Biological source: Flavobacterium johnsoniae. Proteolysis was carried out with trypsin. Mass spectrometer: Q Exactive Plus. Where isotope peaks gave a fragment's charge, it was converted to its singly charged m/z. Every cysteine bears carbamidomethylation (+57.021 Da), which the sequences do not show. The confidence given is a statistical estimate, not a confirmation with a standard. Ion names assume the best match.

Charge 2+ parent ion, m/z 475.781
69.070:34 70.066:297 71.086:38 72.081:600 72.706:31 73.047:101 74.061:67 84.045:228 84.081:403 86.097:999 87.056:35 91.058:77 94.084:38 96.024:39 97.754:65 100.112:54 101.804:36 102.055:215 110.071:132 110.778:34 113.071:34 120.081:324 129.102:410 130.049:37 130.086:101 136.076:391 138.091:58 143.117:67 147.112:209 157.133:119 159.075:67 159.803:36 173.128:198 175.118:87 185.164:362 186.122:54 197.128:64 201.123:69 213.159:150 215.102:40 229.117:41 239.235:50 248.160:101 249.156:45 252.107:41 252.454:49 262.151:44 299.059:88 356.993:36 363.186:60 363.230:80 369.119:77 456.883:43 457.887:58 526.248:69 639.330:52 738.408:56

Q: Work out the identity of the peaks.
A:
  147.112 y1+
  248.160 y2+
  363.186 y3+
  526.248 y4+
  639.330 y5+
  738.408 y6+
  213.159 b2+
  129.102 y1-H2O+
  130.086 y1-NH3+
  185.164 a2+
  72.081 V immonium
  74.061 T immonium
  84.081 K-NH3 immonium
  86.097 L/I immonium
  136.076 Y immonium

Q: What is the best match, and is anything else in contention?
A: LVVIYDTK
P(correct): 99%
Other contenders: none

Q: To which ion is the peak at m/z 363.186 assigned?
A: m/z 363.186: y3+, the last 3 residues (DTK), charge 1+.